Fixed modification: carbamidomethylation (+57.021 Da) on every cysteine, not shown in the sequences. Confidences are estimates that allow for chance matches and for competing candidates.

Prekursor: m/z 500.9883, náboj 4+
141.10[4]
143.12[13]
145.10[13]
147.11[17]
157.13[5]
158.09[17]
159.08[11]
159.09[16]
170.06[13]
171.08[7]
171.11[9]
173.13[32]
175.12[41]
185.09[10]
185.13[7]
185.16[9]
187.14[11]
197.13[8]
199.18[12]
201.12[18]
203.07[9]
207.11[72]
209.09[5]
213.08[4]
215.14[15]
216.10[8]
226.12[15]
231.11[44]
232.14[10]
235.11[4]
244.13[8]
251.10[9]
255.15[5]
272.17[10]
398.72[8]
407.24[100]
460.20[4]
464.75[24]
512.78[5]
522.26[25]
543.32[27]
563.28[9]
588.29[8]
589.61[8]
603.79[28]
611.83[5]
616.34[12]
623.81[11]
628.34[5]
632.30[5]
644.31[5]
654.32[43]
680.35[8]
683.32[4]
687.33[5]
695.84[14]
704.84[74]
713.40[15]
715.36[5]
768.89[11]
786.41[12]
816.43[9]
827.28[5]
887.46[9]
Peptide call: AYDDKTTYDDNRPTLGR, 99%
Molecular formula: C84H129N25O32; Mass error: +0.3 ppm; Share of listed intensity explained: 58%; Bond coverage: 11 of 16; Protein match: Thiamine-phosphate pyrophosphorylase (PTTT1_LOCUS39751, A0A8J9TIZ6); Measured neutral mass: 1999.924 Da
Explained peaks:
| m/z | ion |
|---|---|
| 143.12 | int(LG-CO) |
| 158.09 | y1-NH3 |
| 171.11 | int(LG) |
| 175.12 | y1 |
| 187.14 | int(TL-CO) |
| 197.13 | int(TL-H2O) |
| 207.11 | a2 |
| 215.14 | int(TL) |
| 232.14 | y2 |
| 235.11 | b2 |
| 244.13 | int(DK) |
| 398.72 | y7-NH3++ |
| 407.24 | y7++ |
| 460.20 | int(DDKT) |
| 464.75 | y8++ |
| 522.26 | y9++ |
| 543.32 | y5 |
| 589.61 | y15+++ |
| 603.79 | y10++ |
| 654.32 | y11++ |
| 695.84 | y12-H2O++ |
| 704.84 | y12++ |
| 768.89 | y13++ |

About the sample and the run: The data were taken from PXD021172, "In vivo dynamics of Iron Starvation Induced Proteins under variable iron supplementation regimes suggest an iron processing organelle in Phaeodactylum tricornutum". The sample originates from Phaeodactylum tricornutum. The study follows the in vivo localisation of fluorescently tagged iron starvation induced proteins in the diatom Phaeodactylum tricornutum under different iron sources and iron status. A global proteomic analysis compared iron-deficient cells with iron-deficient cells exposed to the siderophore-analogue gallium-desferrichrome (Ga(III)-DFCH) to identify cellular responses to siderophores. Experimental condition: material: cells. The protein sample was treated with trypsin for digestion. Acquisition was done on Q Exactive Plus.